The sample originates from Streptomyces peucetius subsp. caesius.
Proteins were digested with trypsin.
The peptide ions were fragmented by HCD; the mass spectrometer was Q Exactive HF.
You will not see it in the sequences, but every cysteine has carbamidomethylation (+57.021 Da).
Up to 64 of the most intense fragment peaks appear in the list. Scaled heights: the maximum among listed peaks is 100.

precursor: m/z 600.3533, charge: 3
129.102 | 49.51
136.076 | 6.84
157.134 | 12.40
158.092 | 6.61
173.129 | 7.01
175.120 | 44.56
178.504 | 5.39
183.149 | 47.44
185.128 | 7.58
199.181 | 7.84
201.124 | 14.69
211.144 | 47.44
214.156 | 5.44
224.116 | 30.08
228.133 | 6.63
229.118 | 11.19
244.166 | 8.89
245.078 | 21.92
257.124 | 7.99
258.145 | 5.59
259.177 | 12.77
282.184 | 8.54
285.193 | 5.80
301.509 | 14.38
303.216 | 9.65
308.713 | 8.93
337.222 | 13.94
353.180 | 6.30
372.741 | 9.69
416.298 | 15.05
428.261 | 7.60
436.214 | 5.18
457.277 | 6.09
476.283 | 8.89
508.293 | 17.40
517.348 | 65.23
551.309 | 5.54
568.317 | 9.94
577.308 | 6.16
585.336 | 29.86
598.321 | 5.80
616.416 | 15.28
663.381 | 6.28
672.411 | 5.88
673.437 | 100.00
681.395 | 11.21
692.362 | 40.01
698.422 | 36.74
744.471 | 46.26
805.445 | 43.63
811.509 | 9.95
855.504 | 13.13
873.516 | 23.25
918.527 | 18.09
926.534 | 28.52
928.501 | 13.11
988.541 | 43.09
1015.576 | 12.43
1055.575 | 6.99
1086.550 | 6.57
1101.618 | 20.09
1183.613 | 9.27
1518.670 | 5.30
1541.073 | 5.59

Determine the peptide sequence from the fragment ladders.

For precursor m/z 600.3533 and charge 3+: neutral mass 1798.038 Da.

y ions, from the C-terminus, starting at water plus a proton (19.018):
y1 175.120: +156.102 = R
y2 303.216: +128.096 = K
y3 416.298: +113.082 = L/I
y4 517.348: +101.050 = T
y5 616.416: +99.068 = V
y6 673.437: +57.021 = G
y7 744.471: +71.034 = A
y8 873.516: +129.045 = E
y9 988.541: +115.025 = D
y10 1101.618: +113.077 = L/I
MH+ exceeds the last y ion by 697.43, corresponding to a stretch of undetermined residues

b ions read from the N-terminal end; the starting point is a proton (1.007):
b? 457.277: +456.270 = a stretch of undetermined residues
b? 585.336: +128.059 = Q
b? 698.422: +113.086 = L/I
b? 811.509: +113.087 = L/I
b? 926.534: +115.025 = D
b? 1055.575: +129.041 = E

The steps fix [456.270 Da]QLLDEAGVTLKR, where a mass stands for residues that they leave open. Any L could be I.

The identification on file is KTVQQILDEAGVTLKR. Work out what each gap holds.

456.270 = KTVQ (calculated 456.270)
Calculated mass 1798.031 Da; observed 1798.038 Da.

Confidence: secure
Explained peaks: 175.120 is y1; 303.216 is y2; 416.298 is y3; 517.348 is y4; 259.177 is y4²⁺; 616.416 is y5; 308.713 is y5²⁺; 673.437 is y6; 337.222 is y6²⁺; 744.471 is y7; 372.741 is y7²⁺; 873.516 is y8; 988.541 is y9; 1101.618 is y10; 457.277 is b4; 585.336 is b5; 698.422 is b6; 811.509 is b7; 926.534 is b8; 1055.575 is b9; 158.092 is y1-NH3; 855.504 is y8-H2O; 428.261 is y8-H2O²⁺; 663.381 is y12-NH3²⁺; 568.317 is b5-NH3; 681.395 is b6-NH3; 173.129 is int TV-CO; 201.124 is int TV; 228.133 is int VQ; 229.118 is int LD; 245.078 is int DE; 257.124 is int QQ; 258.145 is int GVT